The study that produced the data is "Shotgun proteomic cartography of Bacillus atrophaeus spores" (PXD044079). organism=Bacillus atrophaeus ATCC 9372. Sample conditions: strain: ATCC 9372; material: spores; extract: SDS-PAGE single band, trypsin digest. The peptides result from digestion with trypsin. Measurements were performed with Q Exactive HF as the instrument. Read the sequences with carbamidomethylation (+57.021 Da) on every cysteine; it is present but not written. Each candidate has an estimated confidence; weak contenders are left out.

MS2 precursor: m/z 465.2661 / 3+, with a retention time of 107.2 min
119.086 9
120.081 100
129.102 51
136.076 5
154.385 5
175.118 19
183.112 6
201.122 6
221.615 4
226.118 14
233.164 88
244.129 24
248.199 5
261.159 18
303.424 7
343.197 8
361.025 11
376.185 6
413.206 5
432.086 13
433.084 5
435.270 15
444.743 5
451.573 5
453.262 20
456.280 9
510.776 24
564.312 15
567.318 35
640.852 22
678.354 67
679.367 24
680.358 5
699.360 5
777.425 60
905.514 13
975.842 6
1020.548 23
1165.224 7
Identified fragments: 175.118 = y1 +R; 435.270 = y3 +FL; 564.312 = y4 +E; 678.354 = y5 +N; 777.425 = y6 +V; 905.514 = y7 +K; 453.262 = y7^2; 1020.548 = y8 +D; 510.776 = y8^2; 567.318 = y9^2 +L; 640.852 = y10^2 +F; 261.159 = b2 +LF; 233.164 = a2; 244.129 = DK internal; 343.197 = DKV internal; 376.185 = FLD internal; 456.280 = LDKV internal; 120.081 = Imm-F
Suggested sequence: LFLDKVNEFLR 99%
Modifications: none | Precursor error: -0.0 ppm | Cleavages seen: 9 of 10 | Protein: Phosphotransferase (BATR1942_15470, A0ABN3ZG24) | Residues: 528-538 | Organism: Bacillus atrophaeus